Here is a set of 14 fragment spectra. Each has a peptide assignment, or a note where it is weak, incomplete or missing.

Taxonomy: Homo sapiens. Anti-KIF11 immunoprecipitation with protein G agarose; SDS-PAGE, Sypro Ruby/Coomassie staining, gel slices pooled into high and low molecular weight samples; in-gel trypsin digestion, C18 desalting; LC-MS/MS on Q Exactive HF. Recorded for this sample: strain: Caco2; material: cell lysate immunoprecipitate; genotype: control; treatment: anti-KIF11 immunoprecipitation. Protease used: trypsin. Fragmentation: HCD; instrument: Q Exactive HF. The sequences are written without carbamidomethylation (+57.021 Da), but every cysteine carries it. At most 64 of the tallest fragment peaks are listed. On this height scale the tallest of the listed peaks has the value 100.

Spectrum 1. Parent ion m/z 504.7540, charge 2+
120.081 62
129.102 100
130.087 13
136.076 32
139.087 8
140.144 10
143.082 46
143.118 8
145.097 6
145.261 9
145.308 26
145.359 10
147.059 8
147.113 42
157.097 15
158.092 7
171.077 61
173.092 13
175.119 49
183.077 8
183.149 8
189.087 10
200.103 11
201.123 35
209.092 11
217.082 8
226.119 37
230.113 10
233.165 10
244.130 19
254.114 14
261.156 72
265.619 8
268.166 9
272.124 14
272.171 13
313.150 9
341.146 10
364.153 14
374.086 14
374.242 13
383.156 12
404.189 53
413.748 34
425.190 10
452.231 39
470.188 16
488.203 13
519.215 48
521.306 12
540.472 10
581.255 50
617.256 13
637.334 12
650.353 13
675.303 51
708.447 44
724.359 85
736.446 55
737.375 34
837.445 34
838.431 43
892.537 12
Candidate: (+26)-SGTSEFLNK
Posterior probability: 85%
Precursor error: +1.1 ppm
Share of listed intensity explained: 40%
Bond coverage: 7 of 8
Protein match: Endoplasmin (HSP90B1, P14625)
Protein positions: 169-177
Organism: Homo sapiens
Annotated peaks:
120.08 Imm-F
129.10 y1-H2O+
130.09 y1-NH3+
143.08 a2+
147.11 y1+
171.08 b2+
244.13 a3+
254.11 b3-H2O+
261.16 y2+
272.12 b3+
341.15 b4-H2O+
364.15 int(SEF)
374.24 y3+
470.19 b5-H2O+
488.20 b5+
521.31 y4+
617.26 b6-H2O+
650.35 y5+
737.38 y6+
838.43 y7+

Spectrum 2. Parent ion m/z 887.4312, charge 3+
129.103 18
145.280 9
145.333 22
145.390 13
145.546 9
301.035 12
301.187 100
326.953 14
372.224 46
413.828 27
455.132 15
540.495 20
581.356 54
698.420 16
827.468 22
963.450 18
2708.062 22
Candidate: KEEM(ox)SQLTGQNSGDVNVEINVAPGK
Posterior probability: 60%
Annotated peaks:
129.10 y1-H2O+
301.19 y3+
372.22 y4+
698.42 y7+
827.47 y8+
963.45 b8+

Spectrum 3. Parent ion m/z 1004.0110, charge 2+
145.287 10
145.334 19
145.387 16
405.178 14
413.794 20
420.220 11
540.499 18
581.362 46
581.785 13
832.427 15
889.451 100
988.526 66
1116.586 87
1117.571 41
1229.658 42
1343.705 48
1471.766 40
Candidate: unidentified

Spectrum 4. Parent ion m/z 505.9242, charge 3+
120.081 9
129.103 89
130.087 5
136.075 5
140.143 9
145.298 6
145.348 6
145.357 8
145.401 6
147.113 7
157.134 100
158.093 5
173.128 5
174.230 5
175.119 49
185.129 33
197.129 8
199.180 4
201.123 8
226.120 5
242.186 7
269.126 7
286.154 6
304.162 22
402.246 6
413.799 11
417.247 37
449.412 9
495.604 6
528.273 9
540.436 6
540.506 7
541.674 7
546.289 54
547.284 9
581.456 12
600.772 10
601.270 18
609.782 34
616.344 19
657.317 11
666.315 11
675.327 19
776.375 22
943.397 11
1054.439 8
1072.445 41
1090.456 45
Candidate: ALIKEYTEEIER + a sodium ion in place of a proton (+21.982 Da) (site open)
Posterior probability: 90%
Protein match: Kinesin-like protein KIF11 (KIF11, P52732)
Protein positions: 373-384
Organism: Homo sapiens
Annotated peaks:
136.08 Imm-Y
157.13 a2+
158.09 y1-NH3+
175.12 y1+
185.13 b2+
242.19 int(IK)
286.15 y2-H2O+
304.16 y2+
417.25 y3+
528.27 y4-H2O+
546.29 y4+
600.77 y9-H2O++
601.27 y9-NH3++
609.78 y9++
657.32 y5-H2O+
666.32 y10++
675.33 y5+
776.38 y6+
1072.45 y8-H2O+
1090.46 y8+

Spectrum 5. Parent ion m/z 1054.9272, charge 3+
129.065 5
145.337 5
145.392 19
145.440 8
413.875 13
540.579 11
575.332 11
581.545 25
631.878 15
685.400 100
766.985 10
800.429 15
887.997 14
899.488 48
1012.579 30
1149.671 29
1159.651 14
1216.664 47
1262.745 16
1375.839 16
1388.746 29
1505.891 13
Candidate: unassigned

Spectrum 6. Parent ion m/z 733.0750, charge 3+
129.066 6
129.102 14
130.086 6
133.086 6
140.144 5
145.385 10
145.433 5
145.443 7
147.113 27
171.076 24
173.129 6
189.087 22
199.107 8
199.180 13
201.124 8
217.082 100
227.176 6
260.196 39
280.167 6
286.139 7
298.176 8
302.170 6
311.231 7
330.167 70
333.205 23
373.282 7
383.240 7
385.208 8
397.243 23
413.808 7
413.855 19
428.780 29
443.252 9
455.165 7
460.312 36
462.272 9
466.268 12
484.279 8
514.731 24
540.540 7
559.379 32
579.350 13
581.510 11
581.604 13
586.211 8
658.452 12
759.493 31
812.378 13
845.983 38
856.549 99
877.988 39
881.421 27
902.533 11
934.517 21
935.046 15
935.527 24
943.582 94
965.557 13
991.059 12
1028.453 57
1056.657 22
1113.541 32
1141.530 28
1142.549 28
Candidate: TDLLSSLEM(ox)ILSPTVVSILK + a sodium ion in place of a proton (+21.982 Da) (site open)
Posterior probability: 90%
Protein match: Kinesin-like protein KIF11 (KIF11, P52732)
Protein positions: 630-649
Organism: Homo sapiens
Annotated peaks:
129.10 y1-H2O+
130.09 y1-NH3+
147.11 y1+
173.13 int(LS-CO)
189.09 a2+
199.11 int(PT)
199.18 int(LL-CO)
201.12 int(LS)
217.08 b2+
227.18 int(LL)
260.20 y2+
280.17 int(LSP-H2O)
286.14 int(SPT)
298.18 int(LSP)
302.17 a3+
330.17 b3+
373.28 y3+
385.21 int(SPTV)
397.24 int(PTVV)
428.78 y8++
443.25 b4+
460.31 y4+
484.28 int(PTVVS)
559.38 y5+
658.45 y6+
759.49 y7+
845.98 y16-CH4SO++
856.55 y8+
877.99 y16++
881.42 b8+
934.52 y17++
943.58 y9+
991.06 y18++
1028.45 b9+
1056.66 y10+
1113.54 a10+
1141.53 b10+

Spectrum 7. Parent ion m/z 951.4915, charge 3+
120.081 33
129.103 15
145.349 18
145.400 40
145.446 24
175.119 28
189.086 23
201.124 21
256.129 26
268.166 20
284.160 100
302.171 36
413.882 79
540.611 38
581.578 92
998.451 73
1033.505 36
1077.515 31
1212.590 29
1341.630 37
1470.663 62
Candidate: TSIIATISPASLNLEETLSTLEYAHR with a sodium ion in place of a proton (+21.982 Da) (unlocalised)
Posterior probability: 40%
Annotated peaks:
175.12 y1+
189.09 b2+
201.12 int(SI)
256.13 int(SPA)
284.16 b3-H2O+
302.17 b3+
998.45 y8+
1033.51 y18++
1212.59 y10+
1341.63 y11+
1470.66 y12+

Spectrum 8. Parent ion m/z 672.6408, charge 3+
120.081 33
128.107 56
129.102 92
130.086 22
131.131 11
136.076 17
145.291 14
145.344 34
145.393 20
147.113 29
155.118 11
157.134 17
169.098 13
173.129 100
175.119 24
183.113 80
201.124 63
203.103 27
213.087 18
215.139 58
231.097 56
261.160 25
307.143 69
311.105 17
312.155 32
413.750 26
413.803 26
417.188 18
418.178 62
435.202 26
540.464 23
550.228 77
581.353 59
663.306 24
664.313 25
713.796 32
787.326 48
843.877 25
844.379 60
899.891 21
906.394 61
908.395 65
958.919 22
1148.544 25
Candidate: VTELFM(diox)DNKNELDQCK
Posterior probability: 90%
Formula: C83H134N22O32S2
Precursor error: +1.5 ppm
Share of listed intensity explained: 70%
Bond coverage: 12 of 15
Protein match: Kinesin-like protein KIF11 (KIF11, P52732)
Protein positions: 436-451
Organism: Homo sapiens
Annotated peaks:
120.08 Imm-F
129.10 y1-H2O+
130.09 y1-NH3+
147.11 y1+
173.13 a2+
183.11 b2-H2O+
201.12 b2+
203.10 int(TE-CO)
213.09 int(TE-H2O)
231.10 int(TE)
261.16 int(LF)
307.14 y2+
311.11 int(FM(diox))
312.16 b3-H2O+
417.19 y3-H2O+
418.18 y3-NH3+
435.20 y3+
550.23 y4+
663.31 y5+
713.80 y11++
787.33 y12++
843.88 y13++
899.89 y14-NH3++
906.39 y7+
908.40 y14++
958.92 y15++
1148.54 y9+

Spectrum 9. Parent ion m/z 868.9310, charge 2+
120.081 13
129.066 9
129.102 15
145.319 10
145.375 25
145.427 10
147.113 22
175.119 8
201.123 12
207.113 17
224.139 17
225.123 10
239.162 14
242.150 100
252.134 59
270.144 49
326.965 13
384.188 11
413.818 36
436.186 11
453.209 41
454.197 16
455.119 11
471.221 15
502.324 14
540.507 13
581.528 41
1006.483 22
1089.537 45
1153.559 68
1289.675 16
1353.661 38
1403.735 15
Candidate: (ac)-NLNSLFNNM(ox)EELIK
Posterior probability: 80%
Annotated peaks:
120.08 Imm-F
129.07 a1+
129.10 y1-H2O+
147.11 y1+
201.12 int(SL)
242.15 a2+
252.13 b2-H2O+
270.14 b2+
384.19 b3+
453.21 b4-H2O+
454.20 b4-NH3+
471.22 b4+
502.32 y4+
1006.48 y8+
1153.56 y9+
1289.68 y11-CH4SO+
1353.66 y11+

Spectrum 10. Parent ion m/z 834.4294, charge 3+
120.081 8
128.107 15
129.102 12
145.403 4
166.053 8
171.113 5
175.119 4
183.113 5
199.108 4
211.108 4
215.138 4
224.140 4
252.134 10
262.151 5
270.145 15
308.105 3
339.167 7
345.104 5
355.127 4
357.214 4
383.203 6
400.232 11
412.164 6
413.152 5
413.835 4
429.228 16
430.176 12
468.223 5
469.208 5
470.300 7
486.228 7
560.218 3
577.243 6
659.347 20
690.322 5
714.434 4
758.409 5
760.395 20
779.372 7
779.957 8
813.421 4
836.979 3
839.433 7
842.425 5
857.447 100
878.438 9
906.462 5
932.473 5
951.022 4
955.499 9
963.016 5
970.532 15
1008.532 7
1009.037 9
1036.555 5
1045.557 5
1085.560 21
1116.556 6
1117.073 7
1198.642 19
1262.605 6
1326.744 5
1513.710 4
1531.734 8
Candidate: (ac)-LNCFLEQDLKLDIPTGTTPQR
Posterior probability: 70%
Annotated peaks:
120.08 Imm-F
128.11 a1+
171.11 int(PT-CO)
175.12 y1+
199.11 int(PT)
252.13 b2-H2O+
270.15 b2+
308.11 int(CF)
357.21 int(DLK)
383.20 y3-NH3+
400.23 y3+
412.16 b3-H2O+
413.15 b3-NH3+
429.23 y8++
430.18 b3+
470.30 int(DLKL)
560.22 b4-NH3+
577.24 b4+
659.35 y6+
690.32 b5+
760.40 y7+
839.43 y8-H2O+
857.45 y8+
963.02 y17++
970.53 y9+
1036.56 y18++
1085.56 y10+
1198.64 y11+
1326.74 y12+
1531.73 b12+

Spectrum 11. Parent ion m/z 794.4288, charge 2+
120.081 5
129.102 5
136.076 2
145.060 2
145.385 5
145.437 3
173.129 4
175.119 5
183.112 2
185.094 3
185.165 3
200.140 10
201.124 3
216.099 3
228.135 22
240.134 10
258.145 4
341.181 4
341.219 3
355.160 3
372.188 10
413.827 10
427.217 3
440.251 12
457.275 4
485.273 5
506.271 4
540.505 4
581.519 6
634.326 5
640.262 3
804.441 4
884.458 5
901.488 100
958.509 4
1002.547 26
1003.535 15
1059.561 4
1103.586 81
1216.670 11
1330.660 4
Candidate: GSLNITTPGLQIW(diox)R
Posterior probability: 90%
Formula: C70H114N20O22
Precursor error: +0.9 ppm
Share of listed intensity explained: 77%
Bond coverage: 10 of 13
Protein match: Villin-1 (VIL1, P09327)
Protein positions: 10-23
Organism: Homo sapiens
Annotated peaks:
145.06 b2+
173.13 int(SL-CO)
175.12 y1+
183.11 int(SL-H2O)
200.14 int(LN-CO)
201.12 int(SL)
228.14 int(LN)
240.13 b3-H2O+
258.15 b3+
341.22 int(LNI)
355.16 b4-NH3+
372.19 b4+
457.28 a5+
485.27 b5+
506.27 y3+
634.33 y4+
804.44 y6+
884.46 y7-NH3+
901.49 y7+
1002.55 y8+
1103.59 y9+
1216.67 y10+

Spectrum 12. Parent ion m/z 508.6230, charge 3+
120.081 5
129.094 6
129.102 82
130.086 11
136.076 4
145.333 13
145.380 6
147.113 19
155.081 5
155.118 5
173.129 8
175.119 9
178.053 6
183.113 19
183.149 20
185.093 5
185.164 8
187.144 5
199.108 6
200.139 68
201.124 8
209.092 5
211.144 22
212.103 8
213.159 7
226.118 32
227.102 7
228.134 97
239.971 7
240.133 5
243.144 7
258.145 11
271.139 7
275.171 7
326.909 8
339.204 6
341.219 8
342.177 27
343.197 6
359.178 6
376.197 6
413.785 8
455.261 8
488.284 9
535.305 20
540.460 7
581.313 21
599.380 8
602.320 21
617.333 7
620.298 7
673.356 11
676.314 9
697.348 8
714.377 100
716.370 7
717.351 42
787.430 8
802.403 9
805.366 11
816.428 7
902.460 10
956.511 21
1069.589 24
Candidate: (fo)-AKNILNKPEVNQK
Posterior probability: 55%
Next best: AK(fo)NILNKPEVNQK 25%
Annotated peaks for the first candidate:
129.10 y1-H2O+
130.09 y1-NH3+
147.11 y1+
199.11 int(PE-CO)
200.14 a2+
209.09 int(PE-H2O)
227.10 int(PE)
228.13 b2+
243.14 int(KN)
258.15 y2-NH3+
275.17 y2+
341.22 int(NIL)
342.18 b3+
455.26 b4+
488.28 y4+
535.31 y9++
697.35 y6-NH3+
714.38 y6+
956.51 y8+

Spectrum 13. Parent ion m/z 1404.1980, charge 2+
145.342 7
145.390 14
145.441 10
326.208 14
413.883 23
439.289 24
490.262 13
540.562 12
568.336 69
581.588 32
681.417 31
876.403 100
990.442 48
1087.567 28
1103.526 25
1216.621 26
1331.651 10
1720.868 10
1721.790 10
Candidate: (+26)-VSLLEIYNEELFDLLNPSSDVSER
Posterior probability: 40%
Annotated peaks:
326.21 b3+
439.29 b4+
490.26 y4+
568.34 b5+
681.42 b6+
876.40 y8+
990.44 y9+
1087.57 b9+
1103.53 y10+
1216.62 b10+
1331.65 y12+
1720.87 y15+

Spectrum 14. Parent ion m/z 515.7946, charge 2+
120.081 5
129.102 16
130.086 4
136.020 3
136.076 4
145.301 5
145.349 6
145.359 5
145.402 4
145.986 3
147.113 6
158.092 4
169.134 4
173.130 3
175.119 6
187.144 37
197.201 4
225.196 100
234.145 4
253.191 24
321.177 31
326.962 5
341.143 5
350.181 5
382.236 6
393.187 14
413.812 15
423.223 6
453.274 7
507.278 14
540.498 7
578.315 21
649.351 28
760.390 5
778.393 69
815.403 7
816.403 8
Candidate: (+26)-LLEAASVSSK
Posterior probability: 85%
Precursor error: +3.9 ppm
Share of listed intensity explained: 67%
Bond coverage: 7 of 9
Protein match: Desmoplakin (DSP, P15924)
Protein positions: 2802-2811
Organism: Homo sapiens
Annotated peaks:
129.10 y1-H2O+
130.09 y1-NH3+
147.11 y1+
225.20 a2+
234.15 y2+
253.19 b2+
321.18 y3+
382.24 b3+
453.27 b4+
507.28 y5+
578.32 y6+
649.35 y7+
760.39 y8-H2O+
778.39 y8+